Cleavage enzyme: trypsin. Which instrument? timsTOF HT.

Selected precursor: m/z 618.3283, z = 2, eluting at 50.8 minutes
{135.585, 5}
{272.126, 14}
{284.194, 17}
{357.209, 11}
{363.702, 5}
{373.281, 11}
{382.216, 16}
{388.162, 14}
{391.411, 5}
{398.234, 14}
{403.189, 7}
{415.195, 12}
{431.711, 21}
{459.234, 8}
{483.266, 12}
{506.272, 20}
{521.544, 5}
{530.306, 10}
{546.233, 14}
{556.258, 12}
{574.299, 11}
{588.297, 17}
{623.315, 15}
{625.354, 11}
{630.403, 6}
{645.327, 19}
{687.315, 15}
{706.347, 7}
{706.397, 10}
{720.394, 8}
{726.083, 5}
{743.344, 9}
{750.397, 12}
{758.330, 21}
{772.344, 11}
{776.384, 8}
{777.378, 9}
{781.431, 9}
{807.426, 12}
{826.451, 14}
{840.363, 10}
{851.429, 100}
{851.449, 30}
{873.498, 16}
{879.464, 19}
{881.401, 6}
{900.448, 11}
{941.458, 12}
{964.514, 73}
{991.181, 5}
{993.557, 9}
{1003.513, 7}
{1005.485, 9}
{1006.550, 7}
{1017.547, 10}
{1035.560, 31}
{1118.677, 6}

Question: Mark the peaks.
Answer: y(4) (506.27), y(6) +ML (750.40), y(7) +T (851.43), y(8) +I (964.51), y(9) +A (1035.56), b(3) +AEA (272.13), y(9)-18 (1017.55), y(10)-17^2 (574.30)

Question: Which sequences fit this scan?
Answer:
1) AEAITMLDMLK (confidence 99%)

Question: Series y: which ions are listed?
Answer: y4, y6, y7, y8 and y9.

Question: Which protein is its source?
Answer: Glycosyl hydrolase-like 10 domain-containing protein (D1632_12365, A0A3M7L875), residues 107 to 117; the same sequence is also encoded elsewhere (other genes: 1).